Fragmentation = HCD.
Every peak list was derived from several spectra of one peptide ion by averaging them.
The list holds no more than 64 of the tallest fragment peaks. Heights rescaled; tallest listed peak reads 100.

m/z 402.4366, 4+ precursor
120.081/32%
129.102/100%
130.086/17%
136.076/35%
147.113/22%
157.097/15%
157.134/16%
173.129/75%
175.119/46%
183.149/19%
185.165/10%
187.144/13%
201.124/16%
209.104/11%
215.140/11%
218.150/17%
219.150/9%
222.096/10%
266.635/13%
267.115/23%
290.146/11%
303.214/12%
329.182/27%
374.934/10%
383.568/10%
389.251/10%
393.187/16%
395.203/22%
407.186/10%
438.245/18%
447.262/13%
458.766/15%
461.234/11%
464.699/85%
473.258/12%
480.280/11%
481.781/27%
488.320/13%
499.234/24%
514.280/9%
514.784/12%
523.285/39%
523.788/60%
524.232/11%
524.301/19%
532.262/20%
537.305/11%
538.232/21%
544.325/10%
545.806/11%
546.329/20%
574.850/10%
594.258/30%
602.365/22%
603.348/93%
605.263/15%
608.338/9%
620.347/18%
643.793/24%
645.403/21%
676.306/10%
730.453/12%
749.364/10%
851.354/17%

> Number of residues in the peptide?
The peptide is 14 residues long.

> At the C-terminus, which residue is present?
Lysine (K)

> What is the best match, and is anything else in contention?
GERFDAHDFADQAK
Estimated confidence: 0.99

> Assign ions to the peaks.
129.10: y1-H2O
464.70: b8^2
120.08: imm F
329.18: y3-NH3
147.11: y1
538.23: b9^2
532.26: y5
130.09: y1-NH3
218.15: y2
201.12: y2-NH3
605.26: b5
266.64: y5^2
461.23: y4
407.19: b7^2
676.31: b6